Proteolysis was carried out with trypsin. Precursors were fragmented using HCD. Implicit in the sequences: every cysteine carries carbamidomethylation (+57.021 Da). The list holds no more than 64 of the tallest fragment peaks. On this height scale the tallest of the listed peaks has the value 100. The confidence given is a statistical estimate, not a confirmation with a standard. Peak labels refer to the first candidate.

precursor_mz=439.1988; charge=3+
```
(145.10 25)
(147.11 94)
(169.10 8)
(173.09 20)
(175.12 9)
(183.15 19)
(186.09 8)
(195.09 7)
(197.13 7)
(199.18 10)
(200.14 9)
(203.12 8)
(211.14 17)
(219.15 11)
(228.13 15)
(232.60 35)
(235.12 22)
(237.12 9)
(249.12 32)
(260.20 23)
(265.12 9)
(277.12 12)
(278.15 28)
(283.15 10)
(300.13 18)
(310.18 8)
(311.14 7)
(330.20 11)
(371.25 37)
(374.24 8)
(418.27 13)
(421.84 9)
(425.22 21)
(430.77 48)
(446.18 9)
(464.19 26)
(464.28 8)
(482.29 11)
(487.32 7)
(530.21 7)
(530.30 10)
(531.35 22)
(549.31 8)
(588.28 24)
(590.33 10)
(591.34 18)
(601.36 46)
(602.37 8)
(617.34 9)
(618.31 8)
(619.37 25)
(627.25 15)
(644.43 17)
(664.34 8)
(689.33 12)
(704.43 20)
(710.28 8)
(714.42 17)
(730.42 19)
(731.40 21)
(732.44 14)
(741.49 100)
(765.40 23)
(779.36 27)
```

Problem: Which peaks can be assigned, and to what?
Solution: y1 (147.11), y2 (278.15), y3 (425.22), y4 (588.28), y5 (689.33), b5 (464.19), b5^2 (232.60), b6 (627.25), b5-18 (446.18), b7-18 (710.28)

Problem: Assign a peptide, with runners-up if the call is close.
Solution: PGHGDYTYFMK (99%)

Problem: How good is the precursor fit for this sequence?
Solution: The m/z calculates to 439.1974, so the error is +3.2 ppm.

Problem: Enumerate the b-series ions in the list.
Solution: b5 and b6.

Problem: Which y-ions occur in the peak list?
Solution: y1, y2, y3, y4 and y5.